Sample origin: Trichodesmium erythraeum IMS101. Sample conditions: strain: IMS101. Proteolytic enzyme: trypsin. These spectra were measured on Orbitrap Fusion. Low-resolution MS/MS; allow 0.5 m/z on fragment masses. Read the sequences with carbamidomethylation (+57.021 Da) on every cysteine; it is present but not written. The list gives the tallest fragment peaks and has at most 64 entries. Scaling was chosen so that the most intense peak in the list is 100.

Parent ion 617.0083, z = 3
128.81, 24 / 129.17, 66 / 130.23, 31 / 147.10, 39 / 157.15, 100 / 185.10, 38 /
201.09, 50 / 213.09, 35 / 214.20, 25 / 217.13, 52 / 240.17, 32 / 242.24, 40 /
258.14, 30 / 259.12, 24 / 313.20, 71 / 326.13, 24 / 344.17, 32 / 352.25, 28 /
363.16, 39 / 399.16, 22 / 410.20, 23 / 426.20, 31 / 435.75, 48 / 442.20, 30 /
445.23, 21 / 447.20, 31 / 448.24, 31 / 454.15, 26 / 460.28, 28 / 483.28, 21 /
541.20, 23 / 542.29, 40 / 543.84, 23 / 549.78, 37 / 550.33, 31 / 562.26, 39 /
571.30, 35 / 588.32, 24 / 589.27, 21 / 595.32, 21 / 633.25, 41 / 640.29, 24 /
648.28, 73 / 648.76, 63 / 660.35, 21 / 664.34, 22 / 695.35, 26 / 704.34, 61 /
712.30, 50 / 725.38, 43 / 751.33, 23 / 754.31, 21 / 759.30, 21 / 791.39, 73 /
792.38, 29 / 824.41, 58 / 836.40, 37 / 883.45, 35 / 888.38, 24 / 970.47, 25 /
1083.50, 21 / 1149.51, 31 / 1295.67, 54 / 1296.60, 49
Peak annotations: 147.10 y(1); 460.28 y(4); 588.32 y(5); 725.38 y(6); 363.16 y(6)^2; 399.16 y(7)^2; 883.45 y(8); 442.20 y(8)^2; 970.47 y(9); 1083.50 y(10); 542.29 y(10)^2; 1295.67 y(12); 648.28 y(12)^2; 712.30 y(13)^2; 185.10 b(2); 313.20 b(3); 426.20 b(4); 326.13 b(6)^2; 695.35 b(13)^2; 129.17 y(1)-18; 258.14 y(2)-18; 157.15 a(2); 1296.60 y(12) iso1
Ranked matches:
  AIQLKPDLSSAHQALEK, probability 0.99
Mods: none | Elemental formula: C81H137N23O26 | Calculated mass: 1848.0105 Da | Mass error: -4.0 ppm | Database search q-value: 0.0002 | Protein's organism: Trichodesmium erythraeum | Neutral mass: 1848.003 Da | Residues whose order the peaks leave open: A1-I2, A14-E16